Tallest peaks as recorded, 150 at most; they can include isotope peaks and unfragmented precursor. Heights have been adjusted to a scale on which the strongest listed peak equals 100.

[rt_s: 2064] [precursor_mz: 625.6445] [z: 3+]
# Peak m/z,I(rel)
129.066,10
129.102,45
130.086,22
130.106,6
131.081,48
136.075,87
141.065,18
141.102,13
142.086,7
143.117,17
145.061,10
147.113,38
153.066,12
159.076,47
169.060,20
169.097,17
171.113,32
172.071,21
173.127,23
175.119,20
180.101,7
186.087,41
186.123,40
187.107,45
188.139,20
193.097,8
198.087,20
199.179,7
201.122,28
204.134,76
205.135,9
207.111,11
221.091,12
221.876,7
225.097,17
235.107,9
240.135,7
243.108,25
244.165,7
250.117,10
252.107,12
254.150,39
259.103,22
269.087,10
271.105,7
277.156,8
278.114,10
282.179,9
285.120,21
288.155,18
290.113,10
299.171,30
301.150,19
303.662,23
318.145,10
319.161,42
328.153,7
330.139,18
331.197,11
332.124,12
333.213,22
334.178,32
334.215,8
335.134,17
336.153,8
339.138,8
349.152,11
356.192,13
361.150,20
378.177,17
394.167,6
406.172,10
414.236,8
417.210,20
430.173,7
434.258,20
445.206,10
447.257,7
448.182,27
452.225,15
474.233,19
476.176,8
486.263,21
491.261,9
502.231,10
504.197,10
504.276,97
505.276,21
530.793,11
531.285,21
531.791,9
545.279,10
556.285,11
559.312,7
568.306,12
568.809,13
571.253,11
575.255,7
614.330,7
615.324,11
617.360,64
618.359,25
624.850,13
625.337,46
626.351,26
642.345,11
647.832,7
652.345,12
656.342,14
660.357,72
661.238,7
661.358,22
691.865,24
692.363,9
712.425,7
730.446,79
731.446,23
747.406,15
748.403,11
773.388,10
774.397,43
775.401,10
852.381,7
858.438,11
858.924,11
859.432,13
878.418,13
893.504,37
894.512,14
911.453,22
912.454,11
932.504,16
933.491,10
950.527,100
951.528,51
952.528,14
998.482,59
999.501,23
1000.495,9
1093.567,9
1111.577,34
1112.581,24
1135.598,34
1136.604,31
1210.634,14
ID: ASGNYATVISHNPETK(cm)K (favoured, 75%); else anything else (outside chance, 25%)
Measured neutral mass: 1873.912 Da
Peak annotations:
  129.102 y1-H2O
  130.086 y1-NH3
  130.106 y1-H2O isotope
  131.081 a2
  136.075 immonium Y
  141.065 b2-H2O
  147.113 y1
  159.076 b2
  198.087 b3-H2O
  259.103 internal SGN
  318.145 internal YAT-H2O
  330.139 b4
  333.213 y2
  334.215 y2 isotope
  335.134 internal GNY
  336.153 internal YAT
  339.138 internal SHN
  406.172 internal GNYA
  434.258 y3
  452.225 internal ISHN
  476.176 b5-NH3
  545.279 y4-H2O
  556.285 y9++
  642.345 y5-H2O
  647.832 y11-NH3++
  656.342 y11++
  660.357 y5
  661.358 y5 isotope
  691.865 y12++
  692.363 y12++ isotope
  773.388 y13++
  774.397 y6
  775.401 y6 isotope
  858.924 y15++
  859.432 b9-H2O
  911.453 y7
  912.454 y7 isotope
  998.482 y8
  1093.567 y9-H2O
  1111.577 y9
  1112.581 y9 isotope
  1210.634 y10

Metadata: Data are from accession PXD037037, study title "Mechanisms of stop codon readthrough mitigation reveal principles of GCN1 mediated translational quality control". The study's record names Caenorhabditis elegans and Homo sapiens. Peptides were generated by digestion with trypsin. Instrument used: Q Exactive HF. Fragmentation used: HCD.